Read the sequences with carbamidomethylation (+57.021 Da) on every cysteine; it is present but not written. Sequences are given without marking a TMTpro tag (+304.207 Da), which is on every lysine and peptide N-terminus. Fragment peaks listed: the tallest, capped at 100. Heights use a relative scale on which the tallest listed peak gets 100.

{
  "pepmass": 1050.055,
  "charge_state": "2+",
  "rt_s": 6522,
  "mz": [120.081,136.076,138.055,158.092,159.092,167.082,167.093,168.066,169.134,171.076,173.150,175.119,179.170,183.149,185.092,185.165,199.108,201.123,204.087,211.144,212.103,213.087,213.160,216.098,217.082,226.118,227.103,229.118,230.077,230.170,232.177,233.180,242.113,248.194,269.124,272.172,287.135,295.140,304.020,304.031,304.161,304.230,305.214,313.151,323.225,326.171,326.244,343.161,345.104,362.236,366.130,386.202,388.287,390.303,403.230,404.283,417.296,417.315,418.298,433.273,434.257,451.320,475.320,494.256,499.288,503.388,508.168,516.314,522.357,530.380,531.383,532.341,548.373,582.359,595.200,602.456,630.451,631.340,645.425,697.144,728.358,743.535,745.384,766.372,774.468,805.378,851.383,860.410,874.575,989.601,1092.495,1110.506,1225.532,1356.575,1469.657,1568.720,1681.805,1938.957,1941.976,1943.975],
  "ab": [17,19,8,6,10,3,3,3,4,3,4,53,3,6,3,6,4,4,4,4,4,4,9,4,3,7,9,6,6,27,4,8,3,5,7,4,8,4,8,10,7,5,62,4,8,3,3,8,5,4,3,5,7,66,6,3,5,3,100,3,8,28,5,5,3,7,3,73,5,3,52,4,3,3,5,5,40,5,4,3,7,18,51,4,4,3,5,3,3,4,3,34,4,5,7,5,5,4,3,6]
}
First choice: IIVIMDSYDNDLVER
Probability correct: 99%
Next best: nothing close
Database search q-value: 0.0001
Annotation: y1 +R 175.119, y2 +E 304.161, y3 +V 403.230, y4 +L 516.314, y5 +D 631.340, y6 +N 745.384, y7 +D 860.410, y9 +SY 1110.506, y10 +D 1225.532, y11 +M 1356.575, y12 +I 1469.657, y13 +V 1568.720, y14 +I 1681.805, b1 +I 418.298, b2 +I 531.383, b3 +V 630.451, b4 +I 743.535, b5 +M 874.575, b6 +D 989.601, y1-NH3 158.092, y2-NH3 287.135, y3-NH3 386.202, y4-NH3 499.288, y6-NH3 728.358, y9-H2O 1092.495, a1 390.303, a2 503.388, a3 602.456, int. IV-CO 185.165, int. DL-CO 201.123, int. IV 213.160, int. DL 229.118, int. DN 230.077, int. IVI 326.244, int. NDL 343.161, int. DND 345.104, int. DSY 366.130, int. YDND 508.168, Imm-Y 136.076, intact tag 305.214

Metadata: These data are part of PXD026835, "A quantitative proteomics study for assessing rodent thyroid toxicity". In terms of species, the sample is from Rattus norvegicus. Sample conditions: strain: Wistar (RjHan:WI), male; material: liver; fraction: 2. Protease: trypsin. Instrument: Q Exactive HF; fragmentation: HCD.